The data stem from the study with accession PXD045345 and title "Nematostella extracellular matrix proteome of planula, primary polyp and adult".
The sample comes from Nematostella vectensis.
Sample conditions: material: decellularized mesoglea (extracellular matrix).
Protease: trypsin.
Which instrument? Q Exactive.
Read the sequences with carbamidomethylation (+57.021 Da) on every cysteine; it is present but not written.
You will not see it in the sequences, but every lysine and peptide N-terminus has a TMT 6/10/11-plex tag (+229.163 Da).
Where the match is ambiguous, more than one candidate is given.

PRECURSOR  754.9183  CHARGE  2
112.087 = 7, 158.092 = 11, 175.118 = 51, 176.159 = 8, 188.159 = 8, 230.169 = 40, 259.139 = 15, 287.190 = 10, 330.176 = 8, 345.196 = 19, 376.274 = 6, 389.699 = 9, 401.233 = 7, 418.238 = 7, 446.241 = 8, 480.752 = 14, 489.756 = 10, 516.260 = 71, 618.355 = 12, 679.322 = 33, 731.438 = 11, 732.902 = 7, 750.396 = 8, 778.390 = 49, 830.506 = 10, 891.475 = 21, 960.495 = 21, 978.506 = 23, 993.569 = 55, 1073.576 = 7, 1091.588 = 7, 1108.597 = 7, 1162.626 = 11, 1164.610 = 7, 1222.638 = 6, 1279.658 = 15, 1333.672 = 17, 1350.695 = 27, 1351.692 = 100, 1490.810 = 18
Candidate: GNDYVISIAATR, probability 99%
PTMs: only the fixed ones | Formula: C63[13C]4H110N17[15N]O21 | Precursor error: +1.5 ppm | Matched intensity: 65% | Bonds covered: 10 of 11 | From protein: MAM domain-containing protein (NEMVEDRAFT_v1g199073, A7RM00) | Order not shown by the fragments: A10-T11
Ions assigned:
112.087 = 7 [R-NH3 immonium], 158.092 = 11 [y1-NH3], 175.118 = 51 [y1], 176.159 = 8 [?], 188.159 = 8 [?], 230.169 = 40 [whole tag], 259.139 = 15 [y2-NH3], 287.190 = 10 [b1], 330.176 = 8 [y3-NH3], 345.196 = 19 [?], 376.274 = 6 [?], 389.699 = 9 [?], 401.233 = 7 [b2], 418.238 = 7 [y4], 446.241 = 8 [?], 480.752 = 14 [?], 489.756 = 10 [?], 516.260 = 71 [b3], 618.355 = 12 [y6], 679.322 = 33 [b4], 731.438 = 11 [y7], 732.902 = 7 [?], 750.396 = 8 [a5], 778.390 = 49 [b5], 830.506 = 10 [y8], 891.475 = 21 [b6], 960.495 = 21 [b7-H2O], 978.506 = 23 [b7], 993.569 = 55 [y9], 1073.576 = 7 [b8-H2O], 1091.588 = 7 [b8], 1108.597 = 7 [y10], 1162.626 = 11 [b9], 1164.610 = 7 [?], 1222.638 = 6 [y11], 1279.658 = 15 [?], 1333.672 = 17 [?], 1350.695 = 27 [?], 1351.692 = 100 [?], 1490.810 = 18 [?]